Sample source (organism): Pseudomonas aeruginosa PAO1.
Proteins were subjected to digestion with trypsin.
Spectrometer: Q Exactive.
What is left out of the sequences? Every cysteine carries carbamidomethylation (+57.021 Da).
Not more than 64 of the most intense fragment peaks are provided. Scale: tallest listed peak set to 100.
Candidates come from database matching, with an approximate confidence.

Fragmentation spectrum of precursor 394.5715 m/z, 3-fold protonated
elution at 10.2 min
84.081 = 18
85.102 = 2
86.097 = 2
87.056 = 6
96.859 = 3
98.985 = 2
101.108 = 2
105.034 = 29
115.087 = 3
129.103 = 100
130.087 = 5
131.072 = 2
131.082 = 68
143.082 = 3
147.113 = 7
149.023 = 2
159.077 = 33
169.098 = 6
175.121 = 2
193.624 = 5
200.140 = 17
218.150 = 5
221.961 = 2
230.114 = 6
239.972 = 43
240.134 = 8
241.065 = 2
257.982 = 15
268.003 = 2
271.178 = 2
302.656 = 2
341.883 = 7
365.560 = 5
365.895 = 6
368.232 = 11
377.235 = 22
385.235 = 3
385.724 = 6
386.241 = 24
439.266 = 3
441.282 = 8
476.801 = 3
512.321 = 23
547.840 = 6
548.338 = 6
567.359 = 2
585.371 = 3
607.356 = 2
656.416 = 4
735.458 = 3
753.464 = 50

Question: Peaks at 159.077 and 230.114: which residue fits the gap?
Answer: The spacing of 71.037 matches alanine (A), whose residue mass is 71.037.

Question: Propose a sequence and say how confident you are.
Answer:
- SAAAKPAAKPAAK, probability 99%

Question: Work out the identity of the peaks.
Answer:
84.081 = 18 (imm(K-NH3))
85.102 = 2 (unknown)
86.097 = 2 (unknown)
87.056 = 6 (unknown)
96.859 = 3 (unknown)
98.985 = 2 (unknown)
101.108 = 2 (imm(K))
105.034 = 29 (unknown)
115.087 = 3 (int AA-CO)
129.103 = 100 (y1-H2O)
130.087 = 5 (y1-NH3)
131.072 = 2 (unknown)
131.082 = 68 (a2)
143.082 = 3 (int AA)
147.113 = 7 (y1)
149.023 = 2 (unknown)
159.077 = 33 (b2)
169.098 = 6 (int PA)
175.121 = 2 (unknown)
193.624 = 5 (y4^2)
200.140 = 17 (y2-H2O)
218.150 = 5 (y2)
221.961 = 2 (unknown)
230.114 = 6 (b3)
239.972 = 43 (unknown)
240.134 = 8 (int PAA)
241.065 = 2 (unknown)
257.982 = 15 (unknown)
268.003 = 2 (unknown)
271.178 = 2 (y3-H2O)
302.656 = 2 (unknown)
341.883 = 7 (y11^3)
365.560 = 5 (y12^3)
365.895 = 6 (y12^3 iso1)
368.232 = 11 (y4-H2O)
377.235 = 22 (y8^2)
385.235 = 3 (unknown)
385.724 = 6 (unknown)
386.241 = 24 (y4)
439.266 = 3 (unknown)
441.282 = 8 (y9^2)
476.801 = 3 (y10^2)
512.321 = 23 (y11^2)
547.840 = 6 (y12^2)
548.338 = 6 (y12^2 iso1)
567.359 = 2 (unknown)
585.371 = 3 (y6)
607.356 = 2 (unknown)
656.416 = 4 (y7)
735.458 = 3 (unknown)
753.464 = 50 (y8)